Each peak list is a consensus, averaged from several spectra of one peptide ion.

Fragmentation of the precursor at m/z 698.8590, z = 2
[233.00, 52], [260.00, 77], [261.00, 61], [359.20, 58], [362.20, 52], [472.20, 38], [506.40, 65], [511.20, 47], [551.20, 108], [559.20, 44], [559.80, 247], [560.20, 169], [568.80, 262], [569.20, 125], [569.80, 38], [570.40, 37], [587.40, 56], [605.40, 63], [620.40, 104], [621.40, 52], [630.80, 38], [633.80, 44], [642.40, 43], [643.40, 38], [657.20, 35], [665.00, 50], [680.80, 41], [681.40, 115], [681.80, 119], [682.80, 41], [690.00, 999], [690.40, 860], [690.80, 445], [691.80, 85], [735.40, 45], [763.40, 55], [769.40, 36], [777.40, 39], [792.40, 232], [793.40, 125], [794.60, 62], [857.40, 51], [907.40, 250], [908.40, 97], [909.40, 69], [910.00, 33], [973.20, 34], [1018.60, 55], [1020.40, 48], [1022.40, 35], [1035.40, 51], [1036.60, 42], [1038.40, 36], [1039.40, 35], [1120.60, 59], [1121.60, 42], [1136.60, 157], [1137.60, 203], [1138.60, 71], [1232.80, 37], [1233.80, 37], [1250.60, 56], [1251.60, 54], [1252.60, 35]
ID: IFTQDGDNFVIK
Match probability: 0.99
Not ruled out: none found
Elemental formula: C64H97N15O20 | Intensity explained: 54% | Bonds covered: 11 of 11 | Residues the ladder does not order: none
Annotated peaks: y3 = 359.20; b3 = 362.20; b4-H2O = 472.20; y4 = 506.40; y10-H2O++ = 559.80; y10++ = 568.80; b5-H2O = 587.40; b5 = 605.40; y5 = 620.40; y5 M+1 = 621.40; y11++ = 642.40; p-H2O++ = 690.00; y6 = 735.40; b7 = 777.40; y7 = 792.40; y7 M+1 = 793.40; y8 = 907.40; y8 M+1 = 908.40; y9-NH3 = 1018.60; b9-H2O = 1020.40; y9 = 1035.40; y9 M+1 = 1036.60; b9 = 1038.40; b10-NH3 = 1120.60; b10-NH3 M+1 = 1121.60; y10 = 1136.60; b10 = 1137.60; b10 M+1 = 1138.60; b11 = 1250.60; b11 M+1 = 1251.60

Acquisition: Derived from Danio rerio. Fragmentation: CID. Low-resolution MS/MS; allow 0.5 m/z on fragment masses.